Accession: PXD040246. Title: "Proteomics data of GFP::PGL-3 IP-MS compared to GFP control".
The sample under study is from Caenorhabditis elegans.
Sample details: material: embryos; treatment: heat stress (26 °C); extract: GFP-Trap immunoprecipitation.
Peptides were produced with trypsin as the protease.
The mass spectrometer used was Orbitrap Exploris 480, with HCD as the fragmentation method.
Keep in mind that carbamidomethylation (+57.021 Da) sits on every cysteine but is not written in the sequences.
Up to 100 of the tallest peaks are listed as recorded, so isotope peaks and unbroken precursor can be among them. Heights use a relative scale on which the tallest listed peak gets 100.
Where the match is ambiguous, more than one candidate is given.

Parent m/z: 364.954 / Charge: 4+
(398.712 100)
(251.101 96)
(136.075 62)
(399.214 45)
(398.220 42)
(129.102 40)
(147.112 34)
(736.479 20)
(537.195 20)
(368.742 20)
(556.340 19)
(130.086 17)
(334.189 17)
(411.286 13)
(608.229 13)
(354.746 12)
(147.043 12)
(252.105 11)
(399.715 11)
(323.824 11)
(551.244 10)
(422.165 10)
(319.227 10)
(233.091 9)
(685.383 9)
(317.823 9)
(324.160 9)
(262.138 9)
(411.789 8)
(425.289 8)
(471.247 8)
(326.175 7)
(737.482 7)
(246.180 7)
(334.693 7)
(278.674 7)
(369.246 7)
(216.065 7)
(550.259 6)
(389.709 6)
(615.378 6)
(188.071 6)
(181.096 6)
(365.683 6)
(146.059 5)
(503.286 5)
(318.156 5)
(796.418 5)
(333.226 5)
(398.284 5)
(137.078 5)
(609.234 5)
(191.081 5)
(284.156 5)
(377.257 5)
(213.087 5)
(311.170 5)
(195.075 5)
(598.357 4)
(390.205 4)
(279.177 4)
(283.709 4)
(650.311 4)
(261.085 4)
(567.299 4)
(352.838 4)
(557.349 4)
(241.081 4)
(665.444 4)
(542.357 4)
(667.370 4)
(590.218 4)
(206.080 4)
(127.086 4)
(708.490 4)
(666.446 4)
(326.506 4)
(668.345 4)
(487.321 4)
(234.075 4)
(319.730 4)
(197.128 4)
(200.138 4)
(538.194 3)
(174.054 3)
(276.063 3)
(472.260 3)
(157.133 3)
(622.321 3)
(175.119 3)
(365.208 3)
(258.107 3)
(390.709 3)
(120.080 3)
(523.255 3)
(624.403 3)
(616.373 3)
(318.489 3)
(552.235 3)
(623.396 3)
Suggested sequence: LKRPVAAIADCDK (secure, 99%)
Chemical formula: C62H109N19O19S; Intensity explained: 23%; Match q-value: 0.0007; Organism: Caenorhabditis elegans; Residues whose order the peaks leave open: L1-R3, P4-A6
Matched peaks: y1-H2O (129.102); y1-NH3 (130.086); y1 (147.112); y2 (262.138); b6^2 (333.226); b7^2 (368.742); b7^2 iso1 (369.246); b3 (398.284); y3 (422.165); b8^2 (425.289); y4 (537.195); y4 iso1 (538.194); y5-H2O (590.218); y5 (608.229); y5 iso1 (609.234); b6 (665.444); b7 (736.479); b7 iso1 (737.482)